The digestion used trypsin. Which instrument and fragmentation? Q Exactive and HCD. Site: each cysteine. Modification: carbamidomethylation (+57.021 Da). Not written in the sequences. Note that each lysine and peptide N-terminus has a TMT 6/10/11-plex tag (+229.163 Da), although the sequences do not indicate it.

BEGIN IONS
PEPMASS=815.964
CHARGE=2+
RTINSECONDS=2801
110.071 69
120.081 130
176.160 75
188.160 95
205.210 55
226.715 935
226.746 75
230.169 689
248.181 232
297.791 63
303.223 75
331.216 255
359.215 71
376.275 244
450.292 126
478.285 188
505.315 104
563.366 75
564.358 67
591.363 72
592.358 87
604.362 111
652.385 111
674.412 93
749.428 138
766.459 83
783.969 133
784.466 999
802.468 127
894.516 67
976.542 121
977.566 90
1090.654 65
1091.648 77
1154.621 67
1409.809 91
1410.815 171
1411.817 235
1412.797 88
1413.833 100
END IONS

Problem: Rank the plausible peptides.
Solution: TFLM[Oxidation]QLFEK
Estimated probability: 99%
Also possible: none

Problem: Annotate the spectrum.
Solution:
- imm(F), 120.081
- cleaved tag, 230.169
- a_1, 303.223
- b_1, 331.216
- y_1, 376.275
- a_2, 450.292
- b_2, 478.285
- y_2, 505.315
- a_3, 563.366
- b_3, 591.363
- y_3, 652.385
- b_4-64, 674.412
- parent-64^2+, 783.969
- b_5-64, 802.468

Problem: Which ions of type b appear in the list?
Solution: b1, b2 and b3.